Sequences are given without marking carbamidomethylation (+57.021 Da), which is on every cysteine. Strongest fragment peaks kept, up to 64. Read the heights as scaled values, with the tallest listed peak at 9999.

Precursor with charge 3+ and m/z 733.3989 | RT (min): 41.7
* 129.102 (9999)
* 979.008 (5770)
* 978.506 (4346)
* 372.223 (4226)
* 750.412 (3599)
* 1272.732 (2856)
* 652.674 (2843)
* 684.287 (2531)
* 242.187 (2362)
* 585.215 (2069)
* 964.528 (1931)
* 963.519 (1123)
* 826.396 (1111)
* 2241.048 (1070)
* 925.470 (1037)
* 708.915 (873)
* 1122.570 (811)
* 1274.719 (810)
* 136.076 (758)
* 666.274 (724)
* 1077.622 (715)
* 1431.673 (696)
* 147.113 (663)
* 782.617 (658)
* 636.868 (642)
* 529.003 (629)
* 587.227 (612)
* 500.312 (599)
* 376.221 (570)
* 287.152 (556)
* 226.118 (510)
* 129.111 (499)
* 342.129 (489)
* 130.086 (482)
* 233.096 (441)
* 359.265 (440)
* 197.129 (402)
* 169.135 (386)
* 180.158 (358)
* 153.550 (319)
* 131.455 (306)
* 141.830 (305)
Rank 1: LKPDEGGEVPVLNVSYKPQK with an M+1 precursor
Posterior probability: 0.90
Modified residues: none | Formula: C99H161N25O31 | Theoretical neutral mass: 2196.1790 Da | Explained intensity: 75% | Backbone bonds with an ion: 8 of 19 | Taxon: Homo sapiens | Measured neutral mass: 2197.175 Da (M+1 peak) | Residues the ladder does not order: L1-K2, P3-E8, P10-L12, N13-V14, S15-Y16, P18-Q19
Fragment matches:
- y1, 147.11
- y3, 372.22
- y4, 500.31
- y6, 750.41
- y8, 963.52
- y11, 1272.73
- y11^2, 636.87
- y18^2, 978.51
- y18^3, 652.67
- b2, 242.19
- b8, 826.40
- b9, 925.47
- y1-18, 129.10
- y1-17, 130.09
- internal PDE, 342.13
- internal PDEGGE, 585.22
- immonium Y, 136.08
- y8 13C, 964.53
- y18^2 13C, 979.01

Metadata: organism=Homo sapiens. Digested with trypsin. Tandem mass spectra were obtained by HCD.